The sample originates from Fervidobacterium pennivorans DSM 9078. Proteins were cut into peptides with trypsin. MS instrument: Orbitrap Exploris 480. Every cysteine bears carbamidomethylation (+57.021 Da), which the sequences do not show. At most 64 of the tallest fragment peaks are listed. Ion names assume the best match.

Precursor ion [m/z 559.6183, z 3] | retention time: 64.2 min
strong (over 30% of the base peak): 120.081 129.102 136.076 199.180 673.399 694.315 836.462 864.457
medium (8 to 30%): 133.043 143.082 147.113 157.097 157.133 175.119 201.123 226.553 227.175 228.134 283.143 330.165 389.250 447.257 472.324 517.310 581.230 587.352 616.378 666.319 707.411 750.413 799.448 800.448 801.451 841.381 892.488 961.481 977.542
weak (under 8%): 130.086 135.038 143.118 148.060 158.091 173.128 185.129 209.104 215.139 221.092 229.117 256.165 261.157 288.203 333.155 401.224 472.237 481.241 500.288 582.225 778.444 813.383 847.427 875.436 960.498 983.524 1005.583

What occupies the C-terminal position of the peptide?
Arginine (R).

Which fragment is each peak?
175.12: y1 +R, 288.20: y2 +L, 389.25: y3 +T, 517.31: y4 +Q, 616.38: y5 +V, 673.40: y6 +G, 836.46: y7 +Y, 983.52: y8 +F, 209.10: b2 +AH, 581.23: b6, 694.32: b7 +L, 841.38: b8 +F, 158.09: y1-17, 666.32: a7, 813.38: a8, 129.10: internal GV-28, 157.10: internal GV, 215.14: internal TL, 221.09: internal YG, 228.13: internal VQ, 481.24: internal GLFY, 120.08: immonium F, 136.08: immonium Y

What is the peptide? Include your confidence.
AHDEAGLFYGVQTLR
Confidence in the match: 0.99

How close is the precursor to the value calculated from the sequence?
Calculated m/z 559.6179 implies an error of +0.7 ppm.

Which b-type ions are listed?
b2, b6, b7 and b8.

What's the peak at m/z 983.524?
The ion observed at m/z 983.524 is y8. It represents the last 8 residues (FYGVQTLR), charge 1+.

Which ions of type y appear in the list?
y1, y2, y3, y4, y5, y6, y7 and y8.